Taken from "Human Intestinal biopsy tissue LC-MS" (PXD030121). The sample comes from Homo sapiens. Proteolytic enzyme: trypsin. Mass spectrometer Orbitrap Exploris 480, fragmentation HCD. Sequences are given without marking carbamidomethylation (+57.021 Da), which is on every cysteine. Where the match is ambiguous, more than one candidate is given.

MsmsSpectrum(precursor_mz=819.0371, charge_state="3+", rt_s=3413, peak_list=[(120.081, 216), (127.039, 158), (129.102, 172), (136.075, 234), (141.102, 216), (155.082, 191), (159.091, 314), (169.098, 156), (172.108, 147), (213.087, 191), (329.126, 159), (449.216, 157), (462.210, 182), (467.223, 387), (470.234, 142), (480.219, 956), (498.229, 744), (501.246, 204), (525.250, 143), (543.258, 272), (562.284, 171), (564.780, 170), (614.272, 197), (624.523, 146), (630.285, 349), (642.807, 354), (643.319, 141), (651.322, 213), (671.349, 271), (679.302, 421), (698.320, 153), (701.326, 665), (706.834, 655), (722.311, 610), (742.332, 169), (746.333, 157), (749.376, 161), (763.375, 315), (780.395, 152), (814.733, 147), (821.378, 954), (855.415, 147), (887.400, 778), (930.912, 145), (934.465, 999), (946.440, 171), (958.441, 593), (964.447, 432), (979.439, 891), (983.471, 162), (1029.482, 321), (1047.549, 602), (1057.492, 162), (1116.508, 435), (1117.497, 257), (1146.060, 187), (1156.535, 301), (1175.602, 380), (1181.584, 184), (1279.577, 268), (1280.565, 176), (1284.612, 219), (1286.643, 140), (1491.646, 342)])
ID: TGGGPGAPPGSQPDYSAAWAEYYR
Probability: 0.90
Formula: C110H151N29O36
Precursor mass error: +0.7 ppm
Matched intensity: 42%
Backbone bonds with an ion: 11 of 23
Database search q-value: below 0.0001
Species: Homo sapiens
Specificity: one end was not made by the enzyme
Order taken from the database: T1-A7, P9-Q12, P13-D14, Y22-R24
Fragment matches: 136.075 imm. Y, 159.091 imm. W, 467.223 internal PPGSQ, 470.234 a7, 480.219 b7-H2O, 498.229 b7, 501.246 y3, 630.285 y4, 701.326 y5, 746.333 y12^2, 887.400 y6, 930.912 y16^2, 946.440 b12-H2O, 958.441 y7, 964.447 b12, 979.439 y17^2, 1029.482 y8, 1116.508 y9, 1279.577 y10, 1491.646 y12